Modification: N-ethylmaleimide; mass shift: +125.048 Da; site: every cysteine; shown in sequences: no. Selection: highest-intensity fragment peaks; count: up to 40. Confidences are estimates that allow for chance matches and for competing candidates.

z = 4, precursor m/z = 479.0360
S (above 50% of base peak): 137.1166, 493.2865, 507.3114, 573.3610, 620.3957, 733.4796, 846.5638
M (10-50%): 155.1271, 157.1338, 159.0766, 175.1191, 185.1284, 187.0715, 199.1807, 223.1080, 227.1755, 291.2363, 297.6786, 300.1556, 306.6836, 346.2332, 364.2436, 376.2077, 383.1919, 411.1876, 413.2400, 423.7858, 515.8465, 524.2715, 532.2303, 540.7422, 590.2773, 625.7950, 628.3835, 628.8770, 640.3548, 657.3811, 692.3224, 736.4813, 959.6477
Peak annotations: 155.13 -> y1 | 291.24 -> y2 | 507.31 -> y4 | 620.40 -> y5 | 733.48 -> y6 | 846.56 -> y7 | 423.79 -> y7++ | 959.65 -> y8 | 515.85 -> y9++ | 573.36 -> y10++ | 364.24 -> b4 | 493.29 -> b5 | 640.35 -> b6 | 137.12 -> y1-H2O | 628.38 -> y11-H2O++ | 628.88 -> y11-NH3++ | 346.23 -> b4-H2O | 157.13 -> internal AL-CO | 159.08 -> internal DA-CO | 185.13 -> internal AL | 187.07 -> internal DA | 199.18 -> internal LL-CO | 227.18 -> internal LL | 300.16 -> internal DAL | 413.24 -> internal DALL
Sequences that fit:
1. GAK[Label:13C(6)15N(2)]VEFQDALLLLSEK[Label:13C(6)15N(2)]K[Label:13C(6)15N(2)] (prob. 99%)
Modified residues: a heavy SILAC label on K3, a heavy SILAC label on K16 and a heavy SILAC label on K17 | Calculated mass: 1912.1096 Da | Precursor mass error: +2.8 ppm | Matched intensity: 81% | Bond coverage: 12 of 16 | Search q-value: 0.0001 | Species: Drosophila melanogaster | Measured neutral mass: 1912.115 Da

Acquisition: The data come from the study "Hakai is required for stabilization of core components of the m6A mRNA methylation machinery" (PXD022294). The biological material was derived from Drosophila melanogaster. Conditions of this sample: strain: S2R+; material: cells; silac mix: Hakai knockdown (heavy) vs lacZ control knockdown (light), forward. The proteins underwent trypsin digestion. Instrument used: Q Exactive Plus. Fragmentation used: HCD.